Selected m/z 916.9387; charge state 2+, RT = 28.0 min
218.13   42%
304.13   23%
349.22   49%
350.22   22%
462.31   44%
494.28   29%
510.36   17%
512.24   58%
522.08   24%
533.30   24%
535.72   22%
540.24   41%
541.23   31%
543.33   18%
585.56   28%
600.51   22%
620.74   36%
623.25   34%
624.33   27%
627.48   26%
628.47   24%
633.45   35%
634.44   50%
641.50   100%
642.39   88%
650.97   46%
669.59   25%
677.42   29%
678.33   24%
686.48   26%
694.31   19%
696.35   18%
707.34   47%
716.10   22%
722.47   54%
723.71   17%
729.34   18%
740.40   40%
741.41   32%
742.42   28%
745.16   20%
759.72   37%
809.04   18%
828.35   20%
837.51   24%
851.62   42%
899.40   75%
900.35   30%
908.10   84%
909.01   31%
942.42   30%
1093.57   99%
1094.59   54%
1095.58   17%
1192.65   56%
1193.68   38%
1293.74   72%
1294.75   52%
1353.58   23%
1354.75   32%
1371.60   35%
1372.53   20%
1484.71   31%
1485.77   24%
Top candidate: ISDSHTVSDQETALMAK
Conf.: 99%
Alternative assignments: none
Molecular formula: C75H125N21O30S
Theoretical neutral mass: 1831.8622 Da
Intensity explained: 52%
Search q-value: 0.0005
Neutral mass: 1831.863 Da
What each peak is: 218.13 = y2 | 349.22 = y3 | 462.31 = y4 | 533.30 = y5 | 634.44 = y6 | 1093.57 = y10 | 1192.65 = y11 | 1293.74 = y12 | 716.10 = y13^2 | 759.72 = y14^2 | 540.24 = b5 | 740.40 = b7 | 942.42 = b9 | 600.51 = b11^2 | 650.97 = b12^2 | 1371.60 = b13 | 686.48 = b13^2 | 1484.71 = b14 | 623.25 = b6-H2O | 722.47 = b7-H2O | 1353.58 = b13-H2O | 512.24 = a5 | 908.10 = precursor-H2O^2 | 1094.59 = y10 iso1 | 1193.68 = y11 iso1 | 1294.75 = y12 iso1 | 1372.53 = b13 iso1 | 1485.77 = b14 iso1

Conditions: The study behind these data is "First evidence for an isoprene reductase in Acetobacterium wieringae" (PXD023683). Digest: trypsin. Peptides were fragmented with HCD and the spectra were recorded on Orbitrap Fusion Lumos. Low-resolution MS/MS; allow 0.5 m/z on fragment masses.